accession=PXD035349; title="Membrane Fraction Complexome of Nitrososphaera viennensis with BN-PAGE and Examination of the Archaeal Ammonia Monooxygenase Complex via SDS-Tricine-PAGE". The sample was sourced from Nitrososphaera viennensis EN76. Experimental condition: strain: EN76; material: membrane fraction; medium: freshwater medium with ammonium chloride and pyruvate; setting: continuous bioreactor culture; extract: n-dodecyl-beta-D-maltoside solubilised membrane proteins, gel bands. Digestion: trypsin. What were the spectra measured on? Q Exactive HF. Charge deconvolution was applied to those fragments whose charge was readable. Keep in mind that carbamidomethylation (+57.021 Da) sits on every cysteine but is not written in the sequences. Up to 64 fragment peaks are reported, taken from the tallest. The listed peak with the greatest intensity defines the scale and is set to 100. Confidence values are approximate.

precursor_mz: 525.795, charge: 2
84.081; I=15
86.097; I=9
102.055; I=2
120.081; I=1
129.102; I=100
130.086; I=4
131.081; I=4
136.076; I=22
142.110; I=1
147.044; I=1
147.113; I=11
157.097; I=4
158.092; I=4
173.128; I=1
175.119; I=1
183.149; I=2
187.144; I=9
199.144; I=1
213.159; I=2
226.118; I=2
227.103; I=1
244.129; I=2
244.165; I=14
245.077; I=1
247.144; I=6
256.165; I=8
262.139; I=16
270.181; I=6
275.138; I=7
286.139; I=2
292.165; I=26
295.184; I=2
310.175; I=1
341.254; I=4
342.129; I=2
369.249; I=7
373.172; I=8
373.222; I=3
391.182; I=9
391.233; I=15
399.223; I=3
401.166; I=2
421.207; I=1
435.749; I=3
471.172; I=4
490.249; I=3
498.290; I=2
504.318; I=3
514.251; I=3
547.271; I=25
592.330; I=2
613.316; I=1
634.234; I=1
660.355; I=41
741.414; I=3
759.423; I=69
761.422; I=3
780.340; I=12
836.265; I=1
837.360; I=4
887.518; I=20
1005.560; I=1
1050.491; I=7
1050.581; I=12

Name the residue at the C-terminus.
That is lysine (K).

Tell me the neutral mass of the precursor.
Subtract 1.00728 from the m/z and multiply the result by 2: 1049.575 Da.

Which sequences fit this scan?
YKVLGVEDK
Posterior probability: 0.99

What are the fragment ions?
{"84.081": "imm. K-NH3", "86.097": "imm. L/I", "102.055": "imm. E", "129.102": "y1-H2O", "130.086": "y1-NH3", "136.076": "imm. Y", "147.113": "y1", "157.097": "int(GV)", "213.159": "int(VL)", "244.129": "y2-H2O", "245.077": "int(ED)", "262.139": "y2", "270.181": "int(VLG)", "275.138": "b2-NH3", "286.139": "int(GVE)", "292.165": "b2", "341.254": "int(KVL)", "369.249": "int(VLGV)", "373.172": "y3-H2O", "373.222": "b3-H2O", "391.182": "y3", "391.233": "b3", "399.223": "int(LGVE)", "401.166": "int(GVED)", "435.749": "y8-NH3++", "490.249": "y4", "504.318": "b4", "547.271": "y5", "660.355": "y6", "741.414": "y7-H2O", "759.423": "y7", "887.518": "y8", "1050.581": "p"}